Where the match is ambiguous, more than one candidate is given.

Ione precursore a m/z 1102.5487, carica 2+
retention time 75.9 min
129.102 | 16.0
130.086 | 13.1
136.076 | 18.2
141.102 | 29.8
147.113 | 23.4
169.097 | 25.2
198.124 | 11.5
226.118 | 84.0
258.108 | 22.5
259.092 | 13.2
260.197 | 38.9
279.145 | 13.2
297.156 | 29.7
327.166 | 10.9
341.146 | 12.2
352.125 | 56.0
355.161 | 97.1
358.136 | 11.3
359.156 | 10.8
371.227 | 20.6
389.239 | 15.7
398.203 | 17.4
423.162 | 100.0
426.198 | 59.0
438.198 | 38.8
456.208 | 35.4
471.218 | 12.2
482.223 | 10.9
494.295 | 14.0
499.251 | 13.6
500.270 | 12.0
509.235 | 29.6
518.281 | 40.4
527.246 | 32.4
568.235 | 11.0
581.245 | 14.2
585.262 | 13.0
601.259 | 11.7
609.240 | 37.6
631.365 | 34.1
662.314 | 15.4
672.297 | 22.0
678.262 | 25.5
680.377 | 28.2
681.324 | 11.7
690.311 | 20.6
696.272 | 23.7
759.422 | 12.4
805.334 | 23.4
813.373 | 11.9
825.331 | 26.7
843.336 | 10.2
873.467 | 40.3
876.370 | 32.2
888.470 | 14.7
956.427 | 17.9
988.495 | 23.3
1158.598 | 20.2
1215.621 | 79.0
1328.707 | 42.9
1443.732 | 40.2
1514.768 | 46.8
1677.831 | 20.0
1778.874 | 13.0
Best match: APQETYADIGGLDNQIQ(+0.98)EIK - 99%
Modified residues: deamidation on Q17
Calculated mass: 2203.0645 Da
Bonds covered: 17 of 19
Source protein: 26S proteasome regulatory subunit 4 (PSMC1, P62191)
Residues: 179-198
Organism: Homo sapiens
Precursor neutral mass: 2203.083 Da
Matched peaks:
147.113	y(1)+ +K
260.197	y(2)+ +I
389.239	y(3)+ +E
518.281	y(4)+ +Q(+0.98)
631.365	y(5)+ +I
759.422	y(6)+ +Q
873.467	y(7)+ +N
988.495	y(8)+ +D
1158.598	y(10)+ +GL
1215.621	y(11)+ +G
1328.707	y(12)+ +I
1443.732	y(13)+ +D
1514.768	y(14)+ +A
1677.831	y(15)+ +Y
1778.874	y(16)+ +T
169.097	b(2)+ +AP
297.156	b(3)+ +Q
426.198	b(4)+ +E
527.246	b(5)+ +T
690.311	b(6)+ +Y
876.370	b(8)+ +AD
129.102	y(1)-H2O+
130.086	y(1)-NH3+
371.227	y(3)-H2O+
500.270	y(4)-H2O+
279.145	b(3)-H2O+
509.235	b(5)-H2O+
672.297	b(6)-H2O+
141.102	a(2)+
398.203	a(4)+
499.251	a(5)+
662.314	a(6)+
198.124	int. PQ-CO
226.118	int. PQ
258.108	int. QE
259.092	int. Q(+0.98)E
341.146	int. QET-H2O
355.161	int. PQE
358.136	int. DNQ
359.156	int. QET
456.208	int. PQET
471.218	int. LDNQ
136.076	Imm-Y

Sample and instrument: The origin of the sample is Homo sapiens. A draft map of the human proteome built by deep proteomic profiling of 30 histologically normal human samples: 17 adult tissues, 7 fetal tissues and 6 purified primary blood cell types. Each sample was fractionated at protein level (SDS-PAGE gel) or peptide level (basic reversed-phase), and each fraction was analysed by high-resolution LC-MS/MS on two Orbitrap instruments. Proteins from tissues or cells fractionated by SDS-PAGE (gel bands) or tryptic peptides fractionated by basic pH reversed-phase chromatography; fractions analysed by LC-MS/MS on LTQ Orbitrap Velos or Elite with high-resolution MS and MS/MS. Recorded for this sample: clinical group: histologically normal; time: fetal; material: brain; extract: basic reversed-phase peptide fractionation; method: basic reversed-phase fractionation, LTQ Orbitrap Elite; fraction: 18. The digesting enzyme was trypsin. Note that fragmentation was by HCD.